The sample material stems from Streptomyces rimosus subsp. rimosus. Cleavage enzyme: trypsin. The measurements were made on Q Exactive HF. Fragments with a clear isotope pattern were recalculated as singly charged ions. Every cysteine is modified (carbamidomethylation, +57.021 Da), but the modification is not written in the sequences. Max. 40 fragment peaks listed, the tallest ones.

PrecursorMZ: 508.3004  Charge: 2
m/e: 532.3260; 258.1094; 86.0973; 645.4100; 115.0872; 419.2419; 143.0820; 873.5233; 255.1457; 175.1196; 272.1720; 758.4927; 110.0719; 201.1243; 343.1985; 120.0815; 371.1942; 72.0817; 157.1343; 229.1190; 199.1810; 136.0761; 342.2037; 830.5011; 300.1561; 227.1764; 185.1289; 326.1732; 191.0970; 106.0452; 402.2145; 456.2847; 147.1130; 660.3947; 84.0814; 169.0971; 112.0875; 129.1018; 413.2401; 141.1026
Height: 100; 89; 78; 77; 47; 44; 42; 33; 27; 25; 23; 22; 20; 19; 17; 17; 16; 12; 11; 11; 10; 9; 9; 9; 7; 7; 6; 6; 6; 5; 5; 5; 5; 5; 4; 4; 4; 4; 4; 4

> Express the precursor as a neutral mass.
Take the m/z, subtract 1.00728, multiply what remains by 2, and you get 1014.586 Da.

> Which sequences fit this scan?
#1 AADLLLFPR (0.99)

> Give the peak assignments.
532.3260 → y_4
258.1094 → b_3
86.0973 → imm. L/I
645.4100 → y_5
115.0872 → a_2
419.2419 → y_3
143.0820 → b_2
873.5233 → y_7
255.1457 → y_2-NH3
175.1196 → y_1
272.1720 → y_2
758.4927 → y_6
201.1243 → int DL-CO
343.1985 → a_4
120.0815 → imm. F
371.1942 → b_4
229.1190 → int DL
199.1810 → int LL-CO
342.2037 → int DLL
300.1561 → int ADL
227.1764 → int LL
402.2145 → y_3-NH3
112.0875 → imm. R-NH3
413.2401 → int ADLL

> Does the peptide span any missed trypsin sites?
None present.

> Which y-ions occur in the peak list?
y1, y2, y3, y4, y5, y6 and y7.